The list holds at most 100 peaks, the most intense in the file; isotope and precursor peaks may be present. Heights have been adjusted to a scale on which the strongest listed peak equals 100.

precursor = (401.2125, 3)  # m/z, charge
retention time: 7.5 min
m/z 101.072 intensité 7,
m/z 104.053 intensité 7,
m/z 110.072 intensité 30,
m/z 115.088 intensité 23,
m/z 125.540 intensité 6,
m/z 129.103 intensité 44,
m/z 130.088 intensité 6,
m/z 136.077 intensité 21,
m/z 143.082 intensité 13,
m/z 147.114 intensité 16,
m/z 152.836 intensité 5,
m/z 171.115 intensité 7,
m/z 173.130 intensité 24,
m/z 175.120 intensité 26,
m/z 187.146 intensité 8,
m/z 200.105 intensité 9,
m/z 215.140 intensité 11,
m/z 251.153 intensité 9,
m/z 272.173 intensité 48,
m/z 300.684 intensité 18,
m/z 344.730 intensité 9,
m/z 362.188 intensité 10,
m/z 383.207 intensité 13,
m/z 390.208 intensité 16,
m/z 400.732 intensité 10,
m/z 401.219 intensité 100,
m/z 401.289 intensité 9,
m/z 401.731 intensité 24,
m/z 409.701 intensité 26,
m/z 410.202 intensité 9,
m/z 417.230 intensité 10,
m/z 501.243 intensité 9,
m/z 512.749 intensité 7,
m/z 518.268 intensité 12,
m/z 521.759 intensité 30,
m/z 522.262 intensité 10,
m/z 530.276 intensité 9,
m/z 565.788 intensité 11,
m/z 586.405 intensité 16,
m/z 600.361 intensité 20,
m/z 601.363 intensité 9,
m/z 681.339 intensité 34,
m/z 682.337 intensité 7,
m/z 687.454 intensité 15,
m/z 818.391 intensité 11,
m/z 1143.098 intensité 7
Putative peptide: AAQLHYQGTGR
Estimated probability: 0.99
Formula: C51H80N18O16
Matched intensity: 41%
Backbone bonds with an ion: 7 of 10
Protein match: Small ribosomal subunit protein uS9 (rpsI, A0A8S0W201)
Organism: Acididesulfobacillus acetoxydans
Neutral mass: 1200.616 Da
Residues whose order the peaks leave open: Q3-L4, G8-G10
Peak annotations: y1 at 175.120; y4 at 390.208; y5 at 518.268; y6 at 681.339; y7 at 818.391; y7^2 at 409.701; y9^2 at 530.276; y10^2 at 565.788; b2 at 143.082; y5-NH3 at 501.243; y9-NH3^2 at 521.759; a2 at 115.088; int(AQ) at 200.105; int(LH) at 251.153; imm(Q) at 101.072; imm(H) at 110.072; imm(Y) at 136.077; y7^2+i at 410.202; y9-NH3^2+i at 522.262; y6+i at 682.337

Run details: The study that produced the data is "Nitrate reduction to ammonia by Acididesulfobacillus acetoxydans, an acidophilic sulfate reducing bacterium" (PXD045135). Organism: Acididesulfobacillus acetoxydans. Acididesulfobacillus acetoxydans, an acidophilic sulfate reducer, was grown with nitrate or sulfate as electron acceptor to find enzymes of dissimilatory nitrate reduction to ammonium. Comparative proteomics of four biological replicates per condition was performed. Sample conditions: strain: DSM 29876; material: cells; medium: anoxic basal medium with glycerol and yeast extract; time: mid-exponential phase; treatment: nitrate as electron acceptor (20 mM nitrate). Digested with trypsin. How were the spectra acquired? On Orbitrap Exploris 480, using HCD.